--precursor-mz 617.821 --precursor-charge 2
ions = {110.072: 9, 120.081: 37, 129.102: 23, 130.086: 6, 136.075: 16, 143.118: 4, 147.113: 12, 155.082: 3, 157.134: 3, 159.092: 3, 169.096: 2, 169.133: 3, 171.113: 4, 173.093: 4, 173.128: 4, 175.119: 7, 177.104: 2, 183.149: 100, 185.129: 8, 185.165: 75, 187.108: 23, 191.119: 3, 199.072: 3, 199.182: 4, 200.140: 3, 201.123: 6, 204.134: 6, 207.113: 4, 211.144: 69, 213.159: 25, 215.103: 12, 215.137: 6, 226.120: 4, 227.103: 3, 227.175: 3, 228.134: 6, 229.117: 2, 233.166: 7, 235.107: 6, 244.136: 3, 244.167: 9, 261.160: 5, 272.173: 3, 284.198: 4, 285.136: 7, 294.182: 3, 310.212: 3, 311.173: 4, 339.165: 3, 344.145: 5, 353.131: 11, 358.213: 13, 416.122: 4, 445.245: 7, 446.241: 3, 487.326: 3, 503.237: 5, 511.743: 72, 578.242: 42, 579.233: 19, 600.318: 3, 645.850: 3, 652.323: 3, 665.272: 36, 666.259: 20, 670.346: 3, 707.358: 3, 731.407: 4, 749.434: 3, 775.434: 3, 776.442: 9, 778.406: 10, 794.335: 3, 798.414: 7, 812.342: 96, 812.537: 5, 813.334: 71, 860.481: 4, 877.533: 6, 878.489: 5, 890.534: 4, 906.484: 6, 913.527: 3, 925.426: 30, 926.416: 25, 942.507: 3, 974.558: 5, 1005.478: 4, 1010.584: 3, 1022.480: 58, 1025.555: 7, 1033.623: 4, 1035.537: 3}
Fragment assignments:
120.081	imm F
129.102	y1-H2O
130.086	y1-NH3
147.113	y1
183.149	int(IP-CO)
185.165	a2
187.108	y2-NH3
204.134	y2
207.113	int(FS-CO)
211.144	int(IP)
213.159	b2
226.120	int(PQ)
233.166	int(LF-CO)
235.107	int(FS)
261.160	int(LF)
310.212	b3
353.131	y3
358.213	int(PLF)
445.245	int(PLFS)
511.743	y9++
578.242	y5
665.272	y6
794.335	y7-H2O
812.342	y7
925.426	y8
1022.480	y9
ID: VIPLFSPQC[Methylthio]GK
Est. probability: 0.99
Chemical formula: C56H91N13O14S2
Calculated mass: 1233.6250 Da
Share of listed intensity explained: 64%
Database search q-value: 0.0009
Neutral mass: 1233.627 Da
Residues whose order the peaks leave open: V1-I2, P7-Q8

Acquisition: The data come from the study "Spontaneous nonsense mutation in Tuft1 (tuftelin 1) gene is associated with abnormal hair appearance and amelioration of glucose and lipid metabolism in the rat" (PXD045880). Derived from Rattus norvegicus. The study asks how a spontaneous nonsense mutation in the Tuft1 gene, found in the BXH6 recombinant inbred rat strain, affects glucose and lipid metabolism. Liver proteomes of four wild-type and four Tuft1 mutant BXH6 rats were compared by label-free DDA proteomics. Experimental condition: strain: BXH6 recombinant inbred; material: liver; genotype: wild type. enzyme=trypsin. Setup: Orbitrap Exploris 480, HCD.